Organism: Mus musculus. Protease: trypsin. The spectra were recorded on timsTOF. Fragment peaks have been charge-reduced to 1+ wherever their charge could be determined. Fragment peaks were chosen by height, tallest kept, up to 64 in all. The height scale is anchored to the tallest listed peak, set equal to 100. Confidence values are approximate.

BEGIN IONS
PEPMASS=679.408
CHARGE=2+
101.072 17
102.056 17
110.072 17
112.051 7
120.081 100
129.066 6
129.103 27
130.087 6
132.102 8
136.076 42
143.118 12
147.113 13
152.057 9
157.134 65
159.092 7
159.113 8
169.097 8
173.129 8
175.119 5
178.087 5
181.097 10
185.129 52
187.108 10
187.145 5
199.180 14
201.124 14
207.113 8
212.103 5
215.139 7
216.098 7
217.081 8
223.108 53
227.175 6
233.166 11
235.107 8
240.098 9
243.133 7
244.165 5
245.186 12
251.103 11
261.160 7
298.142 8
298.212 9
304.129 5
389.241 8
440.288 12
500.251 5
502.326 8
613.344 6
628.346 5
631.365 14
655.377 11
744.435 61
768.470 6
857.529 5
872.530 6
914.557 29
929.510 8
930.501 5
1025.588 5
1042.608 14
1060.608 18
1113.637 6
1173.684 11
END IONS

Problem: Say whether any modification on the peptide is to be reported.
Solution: No, there is none to report.

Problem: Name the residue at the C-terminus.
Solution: L/I, leucine or isoleucine.

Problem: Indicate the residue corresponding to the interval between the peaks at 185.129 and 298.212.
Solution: Gap: 113.083 | Match: leucine or isoleucine (L/I) | Residue mass: 113.084

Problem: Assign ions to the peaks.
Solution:
132.102 → y(1) +L
245.186 → y(2) +L
744.435 → y(7)
872.530 → y(8) +K
1060.608 → y(10) +ST
1173.684 → y(11) +L
185.129 → b(2) +AI
298.212 → b(3) +L
1113.637 → b(11)
227.175 → y(2)-H2O
1042.608 → y(10)-H2O
157.134 → a(2)
500.251 → internal PPGTF
120.081 → immonium F

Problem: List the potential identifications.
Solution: AILSTKPPGTFLL
Conf.: 99%

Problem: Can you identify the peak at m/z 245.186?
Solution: The ion y(2) accounts for m/z 245.186: the last 2 residues (LL), charge 1+.

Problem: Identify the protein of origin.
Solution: Signal transducer and activator of transcription 3 (Stat3, P42227), residues 596 to 608.